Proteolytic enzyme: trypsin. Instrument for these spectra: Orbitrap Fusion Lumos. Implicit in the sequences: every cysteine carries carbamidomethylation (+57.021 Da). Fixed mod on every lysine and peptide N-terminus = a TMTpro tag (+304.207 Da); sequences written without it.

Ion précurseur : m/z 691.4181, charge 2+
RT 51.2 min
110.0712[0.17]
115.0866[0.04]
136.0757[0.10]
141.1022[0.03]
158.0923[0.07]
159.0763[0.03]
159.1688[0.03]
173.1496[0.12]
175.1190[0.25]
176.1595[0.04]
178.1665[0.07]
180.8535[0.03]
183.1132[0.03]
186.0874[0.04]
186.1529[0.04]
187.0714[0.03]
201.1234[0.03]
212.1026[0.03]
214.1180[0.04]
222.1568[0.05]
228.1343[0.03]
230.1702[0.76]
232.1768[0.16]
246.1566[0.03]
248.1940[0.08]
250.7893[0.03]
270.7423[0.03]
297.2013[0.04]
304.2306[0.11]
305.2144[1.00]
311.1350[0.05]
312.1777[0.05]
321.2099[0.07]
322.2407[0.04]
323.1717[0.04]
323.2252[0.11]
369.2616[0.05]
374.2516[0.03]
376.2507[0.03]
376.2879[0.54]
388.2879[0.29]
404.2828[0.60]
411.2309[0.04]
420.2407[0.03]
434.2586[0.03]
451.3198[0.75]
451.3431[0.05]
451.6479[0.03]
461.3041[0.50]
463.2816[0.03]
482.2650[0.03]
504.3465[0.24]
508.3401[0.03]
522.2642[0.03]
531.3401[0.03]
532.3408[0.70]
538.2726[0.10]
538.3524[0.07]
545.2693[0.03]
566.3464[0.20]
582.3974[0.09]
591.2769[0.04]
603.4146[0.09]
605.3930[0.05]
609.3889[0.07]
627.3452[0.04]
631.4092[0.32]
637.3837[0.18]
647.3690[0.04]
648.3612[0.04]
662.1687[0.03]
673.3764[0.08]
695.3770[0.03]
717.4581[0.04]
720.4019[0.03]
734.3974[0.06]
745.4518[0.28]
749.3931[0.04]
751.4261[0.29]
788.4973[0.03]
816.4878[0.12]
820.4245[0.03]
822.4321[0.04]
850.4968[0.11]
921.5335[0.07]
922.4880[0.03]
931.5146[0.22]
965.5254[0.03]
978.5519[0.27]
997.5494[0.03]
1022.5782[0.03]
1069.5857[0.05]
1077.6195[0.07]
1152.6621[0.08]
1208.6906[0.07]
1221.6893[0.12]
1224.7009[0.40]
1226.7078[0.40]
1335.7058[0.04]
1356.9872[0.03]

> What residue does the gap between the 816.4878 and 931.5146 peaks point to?
The difference is 115.0268, which corresponds to aspartate (D), residue mass 115.0269.

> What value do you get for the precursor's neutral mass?
1380.822 Da; that is (m/z − 1.00728) times 2.

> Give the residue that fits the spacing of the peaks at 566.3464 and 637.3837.
A gap of 71.0373 fits alanine (A), residue mass 71.0371.

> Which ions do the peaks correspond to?
158.0923: internal NA-CO, 159.0763: internal AD-CO, 186.0874: internal NA, 187.0714: internal AD, 214.1180: internal VN, 228.1343: internal GAV, 305.2144: cleaved tag, 376.2879: a1, 404.2828: b1, 451.3198: y1, 461.3041: b2, 504.3465: a3, 532.3408: b3, 566.3464: y2, 603.4146: a4, 631.4092: b4, 637.3837: y3, 717.4581: a5, 734.3974: y4-NH3, 745.4518: b5, 751.4261: y4, 788.4973: a6, 816.4878: b6, 850.4968: y5, 921.5335: y6, 931.5146: b7, 978.5519: y7

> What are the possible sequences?
VGAVNADK - 99%

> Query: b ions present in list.
b1, b2, b3, b4, b5, b6 and b7.